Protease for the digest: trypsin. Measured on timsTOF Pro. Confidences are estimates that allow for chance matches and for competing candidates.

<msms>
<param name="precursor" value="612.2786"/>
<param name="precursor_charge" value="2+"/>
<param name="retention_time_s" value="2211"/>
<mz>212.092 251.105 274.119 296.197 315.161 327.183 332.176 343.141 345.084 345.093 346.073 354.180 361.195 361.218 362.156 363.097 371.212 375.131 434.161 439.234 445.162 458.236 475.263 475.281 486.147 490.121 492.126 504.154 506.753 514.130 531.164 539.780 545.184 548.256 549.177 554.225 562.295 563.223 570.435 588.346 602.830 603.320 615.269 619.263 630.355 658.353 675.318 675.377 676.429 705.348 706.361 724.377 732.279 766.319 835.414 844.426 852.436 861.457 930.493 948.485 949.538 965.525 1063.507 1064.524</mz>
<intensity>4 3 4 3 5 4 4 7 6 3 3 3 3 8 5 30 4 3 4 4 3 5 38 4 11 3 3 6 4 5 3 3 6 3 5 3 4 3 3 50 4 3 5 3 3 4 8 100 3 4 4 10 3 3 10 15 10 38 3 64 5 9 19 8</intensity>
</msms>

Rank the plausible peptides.
C(cam)DSWSINSVR
Reliability: 99%
Other contenders: none close

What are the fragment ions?
| m/z | ion |
|---|---|
| 274.119 | int SW |
| 345.084 | b3-H2O |
| 361.218 | y3 |
| 363.097 | b3 |
| 458.236 | y4-NH3 |
| 475.263 | y4 |
| 531.164 | b4-H2O |
| 549.177 | b4 |
| 588.346 | y5 |
| 658.353 | y6-NH3 |
| 675.377 | y6 |
| 844.426 | y7-NH3 |
| 861.457 | y7 |
| 948.485 | y8 |
| 1063.507 | y9 |

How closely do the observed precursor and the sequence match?
Error in ppm: +2.1 (calculated m/z 612.2773).

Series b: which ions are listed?
b3 and b4.

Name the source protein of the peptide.
Serotransferrin (tfa, A0A8D0AFZ3, Sander lucioperca), residues 356 to 365.

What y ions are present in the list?
y3, y4, y5, y6, y7, y8 and y9.